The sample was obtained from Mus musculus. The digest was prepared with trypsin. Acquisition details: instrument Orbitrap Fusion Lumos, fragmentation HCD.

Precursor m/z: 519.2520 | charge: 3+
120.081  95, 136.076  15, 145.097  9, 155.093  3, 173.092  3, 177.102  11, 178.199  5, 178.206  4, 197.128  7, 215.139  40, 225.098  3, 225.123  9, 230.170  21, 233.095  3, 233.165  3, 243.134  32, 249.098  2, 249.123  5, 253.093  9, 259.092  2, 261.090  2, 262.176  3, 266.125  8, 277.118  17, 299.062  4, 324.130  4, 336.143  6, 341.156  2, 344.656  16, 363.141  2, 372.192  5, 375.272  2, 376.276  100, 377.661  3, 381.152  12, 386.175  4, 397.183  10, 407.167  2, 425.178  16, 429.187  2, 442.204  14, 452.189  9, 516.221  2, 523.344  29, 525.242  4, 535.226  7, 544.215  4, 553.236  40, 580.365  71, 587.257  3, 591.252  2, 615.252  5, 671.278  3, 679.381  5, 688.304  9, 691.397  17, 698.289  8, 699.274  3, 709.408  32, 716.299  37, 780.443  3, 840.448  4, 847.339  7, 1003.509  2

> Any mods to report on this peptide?
Yes. Mods: a TMT 6/10/11-plex tag on K11.

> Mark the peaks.
120.081 [F immonium] | 136.076 [Y immonium] | 145.097 [a2] | 173.092 [b2] | 225.098 [internal-DH-CO] | 230.170 [intact tag] | 233.095 [internal-ME-CO] | 253.093 [internal-DH] | 261.090 [internal-ME] | 262.176 [y2++] | 266.125 [internal-HQ] | 277.118 [b5++] | 324.130 [internal-ADH] | 376.276 [y1] | 381.152 [internal-DHQ] | 397.183 [a4] | 407.167 [b4-H2O] | 425.178 [b4] | 429.187 [internal-HQY] | 452.189 [internal-ADHQ] | 523.344 [y2] | 525.242 [a5] | 535.226 [b5-H2O] | 544.215 [internal-DHQY] | 553.236 [b5] | 580.365 [y3] | 688.304 [a6] | 691.397 [y4-H2O] | 698.289 [b6-H2O] | 699.274 [b6-NH3] | 709.408 [y4] | 716.299 [b6] | 840.448 [y5] | 847.339 [b7] | 1003.509 [y6]

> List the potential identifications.
TADHQYMEGFK(+229.16) [0.99]

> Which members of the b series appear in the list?
b2, b4, b5, b6 and b7.

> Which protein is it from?
Hsp90 co-chaperone Cdc37 (Cdc37, Q61081), residues 244 to 254.